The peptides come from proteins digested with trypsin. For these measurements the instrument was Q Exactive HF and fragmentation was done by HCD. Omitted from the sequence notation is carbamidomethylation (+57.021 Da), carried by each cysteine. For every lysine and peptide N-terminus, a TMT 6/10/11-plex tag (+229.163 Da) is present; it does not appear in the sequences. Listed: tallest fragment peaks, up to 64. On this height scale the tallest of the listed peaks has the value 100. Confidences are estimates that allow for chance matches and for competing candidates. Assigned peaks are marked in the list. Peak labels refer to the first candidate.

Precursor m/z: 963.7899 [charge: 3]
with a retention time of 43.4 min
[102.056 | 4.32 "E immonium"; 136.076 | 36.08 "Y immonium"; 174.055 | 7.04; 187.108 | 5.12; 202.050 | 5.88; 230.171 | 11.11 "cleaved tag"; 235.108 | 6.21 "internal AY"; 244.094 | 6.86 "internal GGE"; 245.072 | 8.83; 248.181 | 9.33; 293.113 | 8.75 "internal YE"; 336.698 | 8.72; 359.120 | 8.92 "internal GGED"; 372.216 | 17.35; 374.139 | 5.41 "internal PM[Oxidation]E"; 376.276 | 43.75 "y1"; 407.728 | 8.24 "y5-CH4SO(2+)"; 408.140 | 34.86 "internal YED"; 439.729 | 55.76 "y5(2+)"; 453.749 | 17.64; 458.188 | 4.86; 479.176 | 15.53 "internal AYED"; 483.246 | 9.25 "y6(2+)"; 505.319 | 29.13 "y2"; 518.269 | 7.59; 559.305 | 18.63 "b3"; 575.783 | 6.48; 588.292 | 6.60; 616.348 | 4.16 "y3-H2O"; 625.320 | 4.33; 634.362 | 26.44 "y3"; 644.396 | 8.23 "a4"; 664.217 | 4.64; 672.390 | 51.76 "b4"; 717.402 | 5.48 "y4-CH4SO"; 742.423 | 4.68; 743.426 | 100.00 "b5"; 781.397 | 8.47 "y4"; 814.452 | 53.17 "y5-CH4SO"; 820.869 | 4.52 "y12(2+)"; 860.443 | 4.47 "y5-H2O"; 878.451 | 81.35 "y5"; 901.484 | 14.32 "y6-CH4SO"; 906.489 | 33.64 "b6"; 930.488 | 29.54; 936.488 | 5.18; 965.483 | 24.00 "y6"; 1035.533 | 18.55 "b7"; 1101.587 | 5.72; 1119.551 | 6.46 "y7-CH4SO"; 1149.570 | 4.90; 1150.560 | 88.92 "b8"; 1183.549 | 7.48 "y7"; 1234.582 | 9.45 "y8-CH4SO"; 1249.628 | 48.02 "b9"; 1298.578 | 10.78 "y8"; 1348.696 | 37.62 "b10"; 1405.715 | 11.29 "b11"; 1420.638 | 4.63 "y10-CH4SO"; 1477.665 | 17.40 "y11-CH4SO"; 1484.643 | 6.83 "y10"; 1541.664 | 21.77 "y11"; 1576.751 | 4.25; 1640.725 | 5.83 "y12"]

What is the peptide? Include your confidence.
TNNIAYEDVVGGEDW[Dioxidation]SPM[Oxidation]EEK (90%)

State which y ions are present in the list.
y1, y2, y3, y4, y5, y6, y7, y8, y10, y11 and y12.

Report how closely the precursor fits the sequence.
The deviation from the calculated m/z of 963.7882 is +1.8 ppm.

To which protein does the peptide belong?
Secretogranin-2 (Scg2, P10362), residues 238 to 258; it is shared, with other genes numbering 1.

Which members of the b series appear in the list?
b3, b4, b5, b6, b7, b8, b9, b10 and b11.